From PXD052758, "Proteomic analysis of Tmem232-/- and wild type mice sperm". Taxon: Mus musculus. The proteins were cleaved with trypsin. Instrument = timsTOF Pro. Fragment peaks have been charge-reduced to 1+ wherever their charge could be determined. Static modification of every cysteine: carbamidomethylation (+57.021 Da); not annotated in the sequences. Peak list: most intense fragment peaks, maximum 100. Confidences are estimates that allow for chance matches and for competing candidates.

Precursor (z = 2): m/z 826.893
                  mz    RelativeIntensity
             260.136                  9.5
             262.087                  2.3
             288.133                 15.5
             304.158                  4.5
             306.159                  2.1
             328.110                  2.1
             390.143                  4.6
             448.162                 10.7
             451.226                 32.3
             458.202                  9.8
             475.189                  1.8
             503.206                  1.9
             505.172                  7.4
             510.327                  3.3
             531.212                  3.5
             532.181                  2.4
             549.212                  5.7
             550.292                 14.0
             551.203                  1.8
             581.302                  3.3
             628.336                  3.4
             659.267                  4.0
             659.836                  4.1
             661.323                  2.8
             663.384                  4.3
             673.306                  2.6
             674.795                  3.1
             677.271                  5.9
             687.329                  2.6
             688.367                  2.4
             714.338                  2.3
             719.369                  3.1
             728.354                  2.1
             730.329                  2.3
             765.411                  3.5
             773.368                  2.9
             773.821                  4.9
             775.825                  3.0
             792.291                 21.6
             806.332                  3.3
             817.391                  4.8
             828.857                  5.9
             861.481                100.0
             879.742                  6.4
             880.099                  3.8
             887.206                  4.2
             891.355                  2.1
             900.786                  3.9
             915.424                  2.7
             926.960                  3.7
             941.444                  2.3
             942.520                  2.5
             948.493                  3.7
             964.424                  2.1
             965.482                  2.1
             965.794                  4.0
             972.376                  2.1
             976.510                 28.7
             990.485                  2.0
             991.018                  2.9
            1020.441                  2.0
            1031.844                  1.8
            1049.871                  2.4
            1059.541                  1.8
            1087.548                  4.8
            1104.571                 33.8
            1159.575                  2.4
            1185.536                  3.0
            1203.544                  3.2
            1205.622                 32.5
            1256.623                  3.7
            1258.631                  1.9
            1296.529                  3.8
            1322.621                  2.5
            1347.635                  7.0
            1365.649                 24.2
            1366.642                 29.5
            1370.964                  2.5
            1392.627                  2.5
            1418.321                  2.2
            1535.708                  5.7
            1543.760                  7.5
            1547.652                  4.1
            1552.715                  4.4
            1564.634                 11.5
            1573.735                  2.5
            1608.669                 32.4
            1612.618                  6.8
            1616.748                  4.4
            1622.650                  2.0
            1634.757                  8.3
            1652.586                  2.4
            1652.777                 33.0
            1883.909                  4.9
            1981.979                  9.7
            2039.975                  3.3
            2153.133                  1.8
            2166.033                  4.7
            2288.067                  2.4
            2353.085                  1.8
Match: TWCTQDPTLVFER (99%)
Formula: C73H109N19O23S
Monoisotopic mass: 1651.7664 Da
Bonds covered: 9 of 12
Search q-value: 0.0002
Organism: Mus musculus
Observed mass: 1651.771 Da
Order taken from the database: T1-W2, P7-T8, E12-R13
Peak labels:
a2	260.14
int CT	262.09
b2	288.13
y2	304.16
int CTQ	390.14
b3	448.16
y3	451.23
int CTQD	505.17
b4-H2O	531.21
b4	549.21
y4	550.29
b5-H2O	659.27
y5	663.38
b5	677.27
b6	792.29
y7	861.48
b8-H2O	972.38
y8	976.51
y9-NH3	1087.55
y9	1104.57
b10-NH3	1185.54
y10	1205.62
y11-H2O	1347.64
y11	1365.65
y11 isotope	1366.64
prec	1652.78